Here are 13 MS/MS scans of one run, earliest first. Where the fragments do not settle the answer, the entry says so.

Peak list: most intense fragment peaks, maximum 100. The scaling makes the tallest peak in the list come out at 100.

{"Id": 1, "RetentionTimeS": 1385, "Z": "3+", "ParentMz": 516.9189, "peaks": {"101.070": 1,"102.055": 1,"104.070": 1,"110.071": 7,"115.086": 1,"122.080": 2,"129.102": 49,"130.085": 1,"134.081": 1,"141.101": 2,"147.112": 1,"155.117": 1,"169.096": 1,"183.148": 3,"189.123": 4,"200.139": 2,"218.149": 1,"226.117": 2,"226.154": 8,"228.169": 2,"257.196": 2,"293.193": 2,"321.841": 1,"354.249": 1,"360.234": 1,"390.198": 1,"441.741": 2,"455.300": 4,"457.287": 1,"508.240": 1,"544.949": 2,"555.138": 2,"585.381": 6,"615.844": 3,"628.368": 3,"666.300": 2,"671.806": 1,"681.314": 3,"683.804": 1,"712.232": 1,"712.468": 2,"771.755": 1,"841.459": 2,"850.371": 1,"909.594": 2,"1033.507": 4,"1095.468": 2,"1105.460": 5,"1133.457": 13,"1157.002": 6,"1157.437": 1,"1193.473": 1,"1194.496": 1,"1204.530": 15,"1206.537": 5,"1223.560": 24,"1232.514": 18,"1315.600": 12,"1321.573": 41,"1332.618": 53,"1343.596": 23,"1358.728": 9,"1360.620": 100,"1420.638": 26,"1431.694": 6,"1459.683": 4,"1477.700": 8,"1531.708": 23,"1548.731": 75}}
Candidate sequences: unassigned

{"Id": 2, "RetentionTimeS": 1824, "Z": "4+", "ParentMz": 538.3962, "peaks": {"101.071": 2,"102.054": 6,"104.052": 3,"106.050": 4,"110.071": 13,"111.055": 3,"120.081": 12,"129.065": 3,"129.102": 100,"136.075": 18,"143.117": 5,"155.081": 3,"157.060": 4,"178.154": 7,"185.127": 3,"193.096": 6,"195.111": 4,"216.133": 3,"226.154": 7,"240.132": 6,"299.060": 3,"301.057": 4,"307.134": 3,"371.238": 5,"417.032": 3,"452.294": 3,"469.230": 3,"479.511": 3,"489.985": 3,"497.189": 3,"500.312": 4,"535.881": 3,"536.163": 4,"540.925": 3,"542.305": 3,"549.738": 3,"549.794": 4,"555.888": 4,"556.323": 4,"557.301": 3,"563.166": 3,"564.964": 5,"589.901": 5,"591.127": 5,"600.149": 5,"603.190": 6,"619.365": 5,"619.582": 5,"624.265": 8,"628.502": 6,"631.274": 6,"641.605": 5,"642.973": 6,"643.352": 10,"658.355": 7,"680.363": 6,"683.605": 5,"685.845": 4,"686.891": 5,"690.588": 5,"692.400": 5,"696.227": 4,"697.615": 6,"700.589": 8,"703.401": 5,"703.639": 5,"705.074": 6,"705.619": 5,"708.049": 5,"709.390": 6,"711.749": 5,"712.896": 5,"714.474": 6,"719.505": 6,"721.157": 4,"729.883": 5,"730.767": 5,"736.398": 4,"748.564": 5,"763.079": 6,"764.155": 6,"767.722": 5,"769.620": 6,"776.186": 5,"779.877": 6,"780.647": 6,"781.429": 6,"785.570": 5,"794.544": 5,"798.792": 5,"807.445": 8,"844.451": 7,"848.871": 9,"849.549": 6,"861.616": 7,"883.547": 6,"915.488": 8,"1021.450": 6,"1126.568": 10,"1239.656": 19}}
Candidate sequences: unidentified

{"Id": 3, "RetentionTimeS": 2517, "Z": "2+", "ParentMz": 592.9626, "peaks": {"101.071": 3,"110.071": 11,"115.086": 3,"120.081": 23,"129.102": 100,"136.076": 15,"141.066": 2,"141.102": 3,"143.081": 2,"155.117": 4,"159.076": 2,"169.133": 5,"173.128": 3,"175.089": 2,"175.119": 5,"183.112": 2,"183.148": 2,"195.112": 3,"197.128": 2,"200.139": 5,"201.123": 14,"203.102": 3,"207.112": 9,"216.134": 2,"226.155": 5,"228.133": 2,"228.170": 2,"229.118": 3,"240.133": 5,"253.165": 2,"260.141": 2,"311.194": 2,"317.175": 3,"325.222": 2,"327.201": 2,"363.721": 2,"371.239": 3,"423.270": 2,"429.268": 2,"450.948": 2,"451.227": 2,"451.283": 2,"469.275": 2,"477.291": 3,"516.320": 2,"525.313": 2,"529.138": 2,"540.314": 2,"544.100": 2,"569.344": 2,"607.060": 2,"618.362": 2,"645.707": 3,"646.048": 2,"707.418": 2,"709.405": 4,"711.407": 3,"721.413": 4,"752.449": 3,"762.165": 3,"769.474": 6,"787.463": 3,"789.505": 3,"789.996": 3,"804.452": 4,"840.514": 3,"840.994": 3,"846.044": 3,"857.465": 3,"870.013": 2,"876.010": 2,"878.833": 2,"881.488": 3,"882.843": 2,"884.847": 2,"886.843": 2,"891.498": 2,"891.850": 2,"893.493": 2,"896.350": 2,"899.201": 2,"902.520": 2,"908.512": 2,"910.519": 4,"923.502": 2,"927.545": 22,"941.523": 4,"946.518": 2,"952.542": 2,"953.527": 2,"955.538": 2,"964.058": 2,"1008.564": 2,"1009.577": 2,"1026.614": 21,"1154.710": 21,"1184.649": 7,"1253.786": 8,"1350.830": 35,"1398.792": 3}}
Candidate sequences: not identified

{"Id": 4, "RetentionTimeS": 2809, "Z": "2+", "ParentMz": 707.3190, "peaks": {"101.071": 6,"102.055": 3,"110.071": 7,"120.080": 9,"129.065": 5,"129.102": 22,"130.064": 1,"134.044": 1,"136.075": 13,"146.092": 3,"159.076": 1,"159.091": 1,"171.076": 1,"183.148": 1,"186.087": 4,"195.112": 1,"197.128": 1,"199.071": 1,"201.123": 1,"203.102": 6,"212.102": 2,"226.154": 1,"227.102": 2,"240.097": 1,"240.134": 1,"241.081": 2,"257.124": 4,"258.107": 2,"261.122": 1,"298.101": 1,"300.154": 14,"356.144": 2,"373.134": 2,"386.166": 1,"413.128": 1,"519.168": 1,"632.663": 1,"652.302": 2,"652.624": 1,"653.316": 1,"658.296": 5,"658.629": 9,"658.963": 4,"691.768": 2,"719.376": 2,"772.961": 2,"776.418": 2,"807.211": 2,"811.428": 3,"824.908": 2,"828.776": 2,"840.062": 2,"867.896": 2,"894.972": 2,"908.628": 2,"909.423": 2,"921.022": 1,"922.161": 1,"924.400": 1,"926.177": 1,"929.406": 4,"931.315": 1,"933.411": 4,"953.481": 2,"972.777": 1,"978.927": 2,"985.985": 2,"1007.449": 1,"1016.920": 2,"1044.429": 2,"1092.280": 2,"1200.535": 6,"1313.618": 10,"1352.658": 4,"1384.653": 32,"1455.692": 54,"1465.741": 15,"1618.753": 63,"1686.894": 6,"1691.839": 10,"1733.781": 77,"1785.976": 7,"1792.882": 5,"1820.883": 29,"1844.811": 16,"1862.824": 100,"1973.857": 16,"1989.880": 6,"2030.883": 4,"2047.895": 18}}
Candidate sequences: no confident match

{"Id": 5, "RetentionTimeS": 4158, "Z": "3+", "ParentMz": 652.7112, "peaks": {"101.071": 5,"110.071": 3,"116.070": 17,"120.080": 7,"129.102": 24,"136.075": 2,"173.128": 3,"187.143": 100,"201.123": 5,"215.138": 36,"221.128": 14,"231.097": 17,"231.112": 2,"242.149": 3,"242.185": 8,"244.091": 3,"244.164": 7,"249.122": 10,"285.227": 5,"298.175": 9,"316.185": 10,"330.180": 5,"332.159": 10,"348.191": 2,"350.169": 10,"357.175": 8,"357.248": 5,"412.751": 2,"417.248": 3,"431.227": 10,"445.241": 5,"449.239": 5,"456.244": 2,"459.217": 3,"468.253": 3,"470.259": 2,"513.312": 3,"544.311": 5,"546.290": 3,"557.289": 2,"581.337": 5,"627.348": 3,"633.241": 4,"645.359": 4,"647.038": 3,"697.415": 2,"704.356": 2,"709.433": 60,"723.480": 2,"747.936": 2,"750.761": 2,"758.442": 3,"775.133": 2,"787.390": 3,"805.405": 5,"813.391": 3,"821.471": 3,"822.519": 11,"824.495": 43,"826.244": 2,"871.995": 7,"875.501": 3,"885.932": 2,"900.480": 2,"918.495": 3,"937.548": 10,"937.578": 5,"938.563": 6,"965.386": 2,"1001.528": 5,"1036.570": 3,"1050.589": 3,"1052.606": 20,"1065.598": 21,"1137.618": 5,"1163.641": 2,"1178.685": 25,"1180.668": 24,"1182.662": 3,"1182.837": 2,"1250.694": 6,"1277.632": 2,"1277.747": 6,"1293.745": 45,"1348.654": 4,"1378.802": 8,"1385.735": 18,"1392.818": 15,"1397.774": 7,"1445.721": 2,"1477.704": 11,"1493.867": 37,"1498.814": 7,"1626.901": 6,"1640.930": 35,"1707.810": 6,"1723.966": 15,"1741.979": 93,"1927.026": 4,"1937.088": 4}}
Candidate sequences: {"TLTFTVLQDIPVRDLKP": "99%"}
Formula: C90H150N22O26; Calculated mass: 1955.1092 Da; Precursor mass error: +1.3 ppm; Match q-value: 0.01
Identified fragments:
  116.070 y1
  244.164 y2
  357.248 y3
  824.495 y7
  412.751 y7^2+
  937.578 y8
  1052.606 y9
  1180.668 y10
  1293.745 y11
  1392.818 y12
  1493.867 y13
  1640.930 y14
  1741.979 y15
  215.138 b2
  316.185 b3
  709.433 y6-H2O
  1163.641 y10-NH3
  1723.966 y15-H2O
  298.175 b3-H2O
  445.241 b4-H2O
  546.290 b5-H2O
  645.359 b6-H2O
  758.442 b7-H2O
  1001.528 b9-H2O
  187.143 a2
  647.038 prec-NH3^3+
  173.128 int. TV-CO
  201.123 int. TV
  221.128 int. TF-CO
  231.112 int. TF-H2O
  242.149 int. LQ
  242.185 int. LK
  244.091 int. QD
  249.122 int. TF
  330.180 int. FTV-H2O
  332.159 int. TFT-H2O
  348.191 int. FTV
  350.169 int. TFT
  357.175 int. LQD
  449.239 int. TFTV
  456.244 int. VLQD
  468.253 int. PVRD
  470.259 int. LQDI
  513.312 int. RDLK
  581.337 int. PVRDL
  101.071 imm. Q
  120.080 imm. F

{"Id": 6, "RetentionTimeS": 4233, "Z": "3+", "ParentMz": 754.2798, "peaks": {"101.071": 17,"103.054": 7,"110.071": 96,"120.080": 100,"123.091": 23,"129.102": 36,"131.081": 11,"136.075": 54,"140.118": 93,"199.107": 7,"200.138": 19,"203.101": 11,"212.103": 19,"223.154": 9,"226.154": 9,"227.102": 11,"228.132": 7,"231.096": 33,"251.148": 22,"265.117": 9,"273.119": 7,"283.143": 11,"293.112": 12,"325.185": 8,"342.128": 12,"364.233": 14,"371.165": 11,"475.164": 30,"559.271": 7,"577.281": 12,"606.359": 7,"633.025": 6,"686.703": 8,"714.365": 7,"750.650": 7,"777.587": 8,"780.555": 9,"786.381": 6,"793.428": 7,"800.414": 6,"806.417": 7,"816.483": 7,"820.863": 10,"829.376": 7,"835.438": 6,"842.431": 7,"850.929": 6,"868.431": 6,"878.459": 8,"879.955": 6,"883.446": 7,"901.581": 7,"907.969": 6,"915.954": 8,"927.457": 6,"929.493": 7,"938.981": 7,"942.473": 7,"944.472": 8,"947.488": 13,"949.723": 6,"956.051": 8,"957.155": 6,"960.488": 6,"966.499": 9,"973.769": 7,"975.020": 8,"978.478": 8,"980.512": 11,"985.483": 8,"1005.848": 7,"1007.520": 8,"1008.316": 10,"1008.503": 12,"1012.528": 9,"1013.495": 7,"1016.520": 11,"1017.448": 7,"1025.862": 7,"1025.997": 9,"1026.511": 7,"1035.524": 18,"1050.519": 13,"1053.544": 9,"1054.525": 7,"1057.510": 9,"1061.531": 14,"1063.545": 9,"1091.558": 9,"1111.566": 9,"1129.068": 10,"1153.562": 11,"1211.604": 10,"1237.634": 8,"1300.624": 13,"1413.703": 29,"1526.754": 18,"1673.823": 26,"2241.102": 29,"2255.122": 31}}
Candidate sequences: no peptide assigned

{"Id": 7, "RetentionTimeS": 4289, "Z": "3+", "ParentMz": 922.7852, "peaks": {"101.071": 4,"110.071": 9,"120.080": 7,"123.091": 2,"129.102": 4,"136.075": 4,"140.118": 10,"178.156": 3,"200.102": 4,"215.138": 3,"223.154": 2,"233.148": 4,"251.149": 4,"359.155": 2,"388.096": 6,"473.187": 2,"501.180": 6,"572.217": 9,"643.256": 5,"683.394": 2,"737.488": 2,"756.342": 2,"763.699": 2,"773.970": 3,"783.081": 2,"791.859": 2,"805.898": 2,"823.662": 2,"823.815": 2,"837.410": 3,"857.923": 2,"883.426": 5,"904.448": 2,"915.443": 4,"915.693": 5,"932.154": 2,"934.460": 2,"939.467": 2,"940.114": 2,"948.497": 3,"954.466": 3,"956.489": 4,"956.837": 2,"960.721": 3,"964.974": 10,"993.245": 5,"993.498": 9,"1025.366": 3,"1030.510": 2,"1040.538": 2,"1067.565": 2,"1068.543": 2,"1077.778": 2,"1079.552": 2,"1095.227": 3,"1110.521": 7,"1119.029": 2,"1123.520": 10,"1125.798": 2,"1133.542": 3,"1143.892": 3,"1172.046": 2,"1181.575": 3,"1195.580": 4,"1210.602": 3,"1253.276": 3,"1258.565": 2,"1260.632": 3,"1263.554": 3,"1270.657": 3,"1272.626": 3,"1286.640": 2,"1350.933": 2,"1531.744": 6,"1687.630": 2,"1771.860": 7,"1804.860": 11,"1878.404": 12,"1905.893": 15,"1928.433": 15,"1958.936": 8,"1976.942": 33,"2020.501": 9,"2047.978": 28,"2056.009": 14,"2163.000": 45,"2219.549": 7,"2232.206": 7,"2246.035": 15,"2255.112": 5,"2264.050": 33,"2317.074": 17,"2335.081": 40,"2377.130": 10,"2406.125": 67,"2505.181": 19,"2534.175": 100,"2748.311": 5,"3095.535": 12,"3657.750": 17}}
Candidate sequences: no peptide assigned

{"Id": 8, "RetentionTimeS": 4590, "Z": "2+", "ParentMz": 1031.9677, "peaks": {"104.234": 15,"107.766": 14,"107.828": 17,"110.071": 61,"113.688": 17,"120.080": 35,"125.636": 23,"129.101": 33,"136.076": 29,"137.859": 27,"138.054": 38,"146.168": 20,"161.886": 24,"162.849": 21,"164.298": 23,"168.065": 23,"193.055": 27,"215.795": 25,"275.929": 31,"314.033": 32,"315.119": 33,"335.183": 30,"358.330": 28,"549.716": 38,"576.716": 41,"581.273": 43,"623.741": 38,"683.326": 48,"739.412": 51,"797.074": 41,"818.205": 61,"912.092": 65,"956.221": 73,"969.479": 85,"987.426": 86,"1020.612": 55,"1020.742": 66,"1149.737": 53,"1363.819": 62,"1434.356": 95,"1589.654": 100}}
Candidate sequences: unknown

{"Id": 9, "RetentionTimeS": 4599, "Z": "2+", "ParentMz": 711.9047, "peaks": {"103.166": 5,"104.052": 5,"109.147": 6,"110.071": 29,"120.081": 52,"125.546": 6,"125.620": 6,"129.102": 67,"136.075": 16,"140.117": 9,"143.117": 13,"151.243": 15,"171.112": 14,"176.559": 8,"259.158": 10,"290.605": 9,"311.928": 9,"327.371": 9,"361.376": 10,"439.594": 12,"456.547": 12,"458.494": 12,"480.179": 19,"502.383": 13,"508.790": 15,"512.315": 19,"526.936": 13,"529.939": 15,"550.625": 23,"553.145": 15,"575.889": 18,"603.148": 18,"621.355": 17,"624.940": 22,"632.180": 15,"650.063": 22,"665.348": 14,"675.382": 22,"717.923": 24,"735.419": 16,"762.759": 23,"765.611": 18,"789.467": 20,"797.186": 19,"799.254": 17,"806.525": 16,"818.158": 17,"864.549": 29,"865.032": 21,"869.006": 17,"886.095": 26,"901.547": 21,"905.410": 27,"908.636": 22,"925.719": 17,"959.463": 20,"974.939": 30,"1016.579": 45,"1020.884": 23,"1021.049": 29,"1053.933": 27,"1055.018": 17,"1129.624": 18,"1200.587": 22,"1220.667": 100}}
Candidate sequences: {"KGNLVYIIDFGLA": "80%"}
Identified fragments:
  512.315 b5
  675.382 b6
  901.547 b8
  1016.579 b9
  508.790 b9^2+
  1220.667 b11
  120.081 imm. F
  136.075 imm. Y

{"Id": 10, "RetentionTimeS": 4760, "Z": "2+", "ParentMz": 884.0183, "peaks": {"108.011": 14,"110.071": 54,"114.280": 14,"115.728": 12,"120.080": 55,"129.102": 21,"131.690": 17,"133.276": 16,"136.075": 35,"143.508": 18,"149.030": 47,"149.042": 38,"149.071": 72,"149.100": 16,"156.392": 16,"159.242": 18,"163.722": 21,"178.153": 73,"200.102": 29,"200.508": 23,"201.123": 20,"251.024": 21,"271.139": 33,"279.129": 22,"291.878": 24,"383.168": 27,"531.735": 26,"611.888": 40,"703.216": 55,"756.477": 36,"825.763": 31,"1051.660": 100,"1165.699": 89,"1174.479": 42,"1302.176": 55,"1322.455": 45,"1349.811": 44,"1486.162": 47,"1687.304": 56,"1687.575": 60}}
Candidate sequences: {"AQAFAINPLLRVINLN": "85%"}
Formula: C81H135N23O21; Calculated mass: 1766.0203 Da; Precursor mass error: +1.0 ppm; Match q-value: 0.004
Identified fragments:
  1051.660 y9
  1165.699 y10
  1349.811 y12
  200.102 b2
  271.139 b3
  120.080 imm. F

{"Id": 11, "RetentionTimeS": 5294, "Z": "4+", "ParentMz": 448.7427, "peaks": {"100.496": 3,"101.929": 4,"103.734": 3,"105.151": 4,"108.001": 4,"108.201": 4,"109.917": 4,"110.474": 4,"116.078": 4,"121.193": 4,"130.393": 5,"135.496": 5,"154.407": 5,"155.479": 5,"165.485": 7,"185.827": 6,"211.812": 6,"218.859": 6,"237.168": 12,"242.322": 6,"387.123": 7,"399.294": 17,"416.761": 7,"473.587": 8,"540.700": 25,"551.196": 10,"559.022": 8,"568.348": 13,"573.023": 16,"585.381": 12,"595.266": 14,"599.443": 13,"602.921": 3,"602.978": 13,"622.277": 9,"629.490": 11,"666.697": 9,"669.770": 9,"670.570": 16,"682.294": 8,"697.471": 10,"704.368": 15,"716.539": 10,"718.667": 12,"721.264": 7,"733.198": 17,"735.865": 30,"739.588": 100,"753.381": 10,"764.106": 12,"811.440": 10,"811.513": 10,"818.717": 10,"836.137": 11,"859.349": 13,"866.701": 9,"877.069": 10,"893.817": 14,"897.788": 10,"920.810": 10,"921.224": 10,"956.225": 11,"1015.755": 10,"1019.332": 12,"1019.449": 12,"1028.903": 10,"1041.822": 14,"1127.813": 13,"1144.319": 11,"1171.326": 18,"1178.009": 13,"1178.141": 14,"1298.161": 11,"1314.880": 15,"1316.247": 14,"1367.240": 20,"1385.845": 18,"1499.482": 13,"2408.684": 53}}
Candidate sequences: no peptide assigned

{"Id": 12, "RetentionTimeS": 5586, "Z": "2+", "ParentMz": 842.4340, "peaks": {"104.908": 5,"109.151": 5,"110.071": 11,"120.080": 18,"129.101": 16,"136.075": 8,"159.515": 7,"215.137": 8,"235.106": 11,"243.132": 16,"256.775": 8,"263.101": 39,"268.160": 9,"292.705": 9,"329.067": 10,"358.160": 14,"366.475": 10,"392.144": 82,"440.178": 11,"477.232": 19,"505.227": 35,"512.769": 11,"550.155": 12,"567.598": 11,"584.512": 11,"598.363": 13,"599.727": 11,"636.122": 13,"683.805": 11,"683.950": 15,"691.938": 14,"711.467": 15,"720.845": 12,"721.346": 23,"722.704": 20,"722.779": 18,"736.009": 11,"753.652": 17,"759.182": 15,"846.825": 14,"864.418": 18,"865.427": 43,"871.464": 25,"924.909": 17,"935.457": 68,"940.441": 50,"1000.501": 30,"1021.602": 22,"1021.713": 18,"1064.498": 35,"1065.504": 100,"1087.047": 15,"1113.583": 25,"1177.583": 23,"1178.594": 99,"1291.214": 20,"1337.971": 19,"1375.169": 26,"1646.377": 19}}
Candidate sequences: none found

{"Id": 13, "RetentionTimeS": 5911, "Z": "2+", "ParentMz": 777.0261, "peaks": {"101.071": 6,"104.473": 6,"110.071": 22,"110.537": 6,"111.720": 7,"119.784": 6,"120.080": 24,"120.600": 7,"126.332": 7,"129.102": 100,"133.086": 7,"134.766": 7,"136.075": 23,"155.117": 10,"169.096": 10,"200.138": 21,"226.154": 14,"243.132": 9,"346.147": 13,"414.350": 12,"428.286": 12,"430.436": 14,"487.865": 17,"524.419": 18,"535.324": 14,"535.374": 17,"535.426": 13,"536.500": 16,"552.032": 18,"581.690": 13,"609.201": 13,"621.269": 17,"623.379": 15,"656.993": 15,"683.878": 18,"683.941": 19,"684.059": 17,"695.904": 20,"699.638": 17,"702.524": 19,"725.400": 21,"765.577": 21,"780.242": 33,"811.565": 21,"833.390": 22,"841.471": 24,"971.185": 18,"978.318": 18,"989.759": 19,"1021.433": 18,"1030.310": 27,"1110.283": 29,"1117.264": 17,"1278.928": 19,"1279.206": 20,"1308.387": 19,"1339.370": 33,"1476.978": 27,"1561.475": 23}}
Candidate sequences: no reliable match

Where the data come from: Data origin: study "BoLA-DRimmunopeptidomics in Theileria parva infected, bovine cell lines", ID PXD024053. The sample analysed here came from Bos taurus. Immunopeptidomics of Theileria parva-infected bovine lymphocyte cell lines with defined BoLA genotypes, to identify parasite peptides presented by BoLA-I and BoLA-DR as candidate T-cell antigens. These runs hold BoLA-DR (ILA-21) eluted peptides from individual cell lines, split into pooled odd and even HPLC fractions. The peptides were measured without protease digestion.